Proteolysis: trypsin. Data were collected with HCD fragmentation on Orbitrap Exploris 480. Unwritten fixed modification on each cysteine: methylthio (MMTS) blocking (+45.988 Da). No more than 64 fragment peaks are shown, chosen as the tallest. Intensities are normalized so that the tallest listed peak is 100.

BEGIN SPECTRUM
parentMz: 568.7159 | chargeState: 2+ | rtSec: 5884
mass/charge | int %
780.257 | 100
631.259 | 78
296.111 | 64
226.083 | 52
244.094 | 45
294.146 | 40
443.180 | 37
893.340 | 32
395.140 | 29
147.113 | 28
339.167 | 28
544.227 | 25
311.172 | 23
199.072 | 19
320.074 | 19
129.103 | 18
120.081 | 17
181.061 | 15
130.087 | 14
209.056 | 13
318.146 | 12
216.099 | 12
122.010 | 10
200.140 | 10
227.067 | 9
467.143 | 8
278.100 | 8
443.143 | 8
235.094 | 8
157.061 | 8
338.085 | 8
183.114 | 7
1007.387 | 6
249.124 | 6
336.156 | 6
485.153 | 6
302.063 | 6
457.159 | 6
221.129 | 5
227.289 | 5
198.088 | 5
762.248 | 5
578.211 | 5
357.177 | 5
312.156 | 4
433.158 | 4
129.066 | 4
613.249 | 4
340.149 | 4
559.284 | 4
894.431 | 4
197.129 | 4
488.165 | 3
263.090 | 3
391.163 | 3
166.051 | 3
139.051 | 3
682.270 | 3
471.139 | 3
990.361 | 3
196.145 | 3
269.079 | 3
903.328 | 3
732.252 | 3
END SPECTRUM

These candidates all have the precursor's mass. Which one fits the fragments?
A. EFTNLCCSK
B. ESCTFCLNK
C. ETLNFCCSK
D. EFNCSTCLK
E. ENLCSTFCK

The answer is E. Matched b and y ions: 2 for A, 2 for B, 2 for C, 3 for D and 10 for E.

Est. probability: 99%
Marked peaks: y1 147.113, y2 296.111, y3 443.180, y4 544.227, y5 631.259, y6 780.257, y7 893.340, y8 1007.387, b2 244.094, b3 357.177, y1-H2O 129.103, y1-NH3 130.087, y2-H2O 278.100, y5-H2O 613.249, y6-H2O 762.248, y8-NH3 990.361, b2-H2O 226.083, b2-NH3 227.067, b3-H2O 339.167, b3-NH3 340.149, b4-H2O 488.165, a2 216.099, internal-TF-CO 221.129, internal-LC-CO 235.094, internal-TF 249.124, internal-LC 263.090, internal-STF-H2O 318.146, internal-CST-H2O 320.074, internal-STF 336.156, internal-CST 338.085, internal-CSTF 485.153, imm. F 120.081